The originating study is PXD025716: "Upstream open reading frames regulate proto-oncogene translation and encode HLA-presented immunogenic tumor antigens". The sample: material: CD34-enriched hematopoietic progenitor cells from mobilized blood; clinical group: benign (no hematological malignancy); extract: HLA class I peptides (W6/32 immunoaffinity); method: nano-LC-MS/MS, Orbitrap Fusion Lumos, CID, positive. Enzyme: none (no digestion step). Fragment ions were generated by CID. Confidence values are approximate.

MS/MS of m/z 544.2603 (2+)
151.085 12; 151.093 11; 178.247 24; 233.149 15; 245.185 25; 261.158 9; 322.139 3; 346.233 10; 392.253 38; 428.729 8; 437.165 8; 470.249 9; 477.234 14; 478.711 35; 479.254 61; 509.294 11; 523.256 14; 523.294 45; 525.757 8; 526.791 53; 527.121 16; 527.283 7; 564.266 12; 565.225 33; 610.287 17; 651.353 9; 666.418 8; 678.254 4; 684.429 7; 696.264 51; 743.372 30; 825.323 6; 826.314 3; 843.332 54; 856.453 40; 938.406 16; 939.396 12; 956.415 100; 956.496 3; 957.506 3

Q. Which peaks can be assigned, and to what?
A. {"245.185": "y2 +LL", "392.253": "y3 +F", "523.294": "y4 +M", "651.353": "y5 +Q", "322.139": "b3 +SYA", "437.165": "b4 +D", "565.225": "b5 +Q", "696.264": "b6 +M", "843.332": "b7 +F", "956.415": "b8 +L", "678.254": "b6-H2O", "825.323": "b7-H2O", "938.406": "b8-H2O", "939.396": "b8-NH3", "261.158": "FL internal"}

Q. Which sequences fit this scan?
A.
1. SYADQMFLL: high, 99%

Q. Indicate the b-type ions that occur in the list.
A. b3, b4, b5, b6, b7 and b8.

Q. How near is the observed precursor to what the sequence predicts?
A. Since the calculated m/z is 544.2601, the error works out to +0.4 ppm.

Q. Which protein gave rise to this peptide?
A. Short transient receptor potential channel 4-associated protein (TRPC4AP, Q8TEL6), residues 548 to 556.